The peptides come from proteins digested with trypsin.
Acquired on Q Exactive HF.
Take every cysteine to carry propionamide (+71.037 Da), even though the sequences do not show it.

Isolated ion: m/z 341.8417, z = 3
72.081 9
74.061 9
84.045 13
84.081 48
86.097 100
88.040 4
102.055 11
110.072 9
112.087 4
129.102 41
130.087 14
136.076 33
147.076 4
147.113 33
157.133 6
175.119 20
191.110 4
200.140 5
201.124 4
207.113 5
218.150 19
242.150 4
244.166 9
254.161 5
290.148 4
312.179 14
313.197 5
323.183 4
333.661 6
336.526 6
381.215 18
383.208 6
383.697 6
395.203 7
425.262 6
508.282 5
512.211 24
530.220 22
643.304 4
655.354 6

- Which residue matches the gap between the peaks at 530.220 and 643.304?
  Subtraction gives 113.084, which matches the residue mass of leucine or isoleucine (L/I) (113.084).

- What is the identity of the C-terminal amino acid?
  K, that is, lysine.

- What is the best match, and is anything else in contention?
  EREDLYAK
Estimated confidence: 99%
Competing matches: none found

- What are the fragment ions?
  86.097 L/I immonium | 84.081 K-17 immonium | 129.102 y1-18 | 136.076 Y immonium | 147.113 y1 | 512.211 b4-18 | 530.220 b4 | 218.150 y2 | 381.215 y3 | 130.087 y1-17 | 84.045 E-18 immonium | 102.055 a1 | 74.061 y1^2 | 200.140 y2-18 | 88.040 D immonium | 201.124 y2-17 | 112.087 R-17 immonium | 643.304 b5 | 191.110 y3^2